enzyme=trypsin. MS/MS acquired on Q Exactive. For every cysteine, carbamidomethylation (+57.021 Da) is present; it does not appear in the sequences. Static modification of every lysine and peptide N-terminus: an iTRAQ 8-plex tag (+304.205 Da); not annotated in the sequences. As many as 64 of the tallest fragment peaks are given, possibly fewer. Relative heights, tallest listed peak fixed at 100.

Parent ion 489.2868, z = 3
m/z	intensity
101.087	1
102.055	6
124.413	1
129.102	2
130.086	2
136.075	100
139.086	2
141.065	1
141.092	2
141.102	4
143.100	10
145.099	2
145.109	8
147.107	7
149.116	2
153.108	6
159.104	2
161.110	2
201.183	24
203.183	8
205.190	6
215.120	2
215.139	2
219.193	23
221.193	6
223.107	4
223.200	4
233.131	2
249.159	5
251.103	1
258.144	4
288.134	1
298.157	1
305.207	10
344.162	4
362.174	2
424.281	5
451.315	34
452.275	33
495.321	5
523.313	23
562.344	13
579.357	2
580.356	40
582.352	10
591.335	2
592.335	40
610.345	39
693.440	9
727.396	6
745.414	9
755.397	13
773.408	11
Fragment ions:
- immonium E, 102.055
- immonium Y, 136.075
- internal SY-CO, 223.107
- internal SY, 251.103
- a1, 424.281
- y1, 451.315
- b1, 452.275
- a2, 495.321
- b2, 523.313
- y2-H2O, 562.344
- y2, 580.356
- a3, 582.352
- b3-H2O, 592.335
- b3, 610.345
- y3, 693.440
- a4, 745.414
- b4-H2O, 755.397
- b4, 773.408
Proposed sequence: FASYIEK
Reliability: very high
PTMs: only the fixed ones; Bonds covered: 6 of 6; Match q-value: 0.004; Measured neutral mass: 1464.839 Da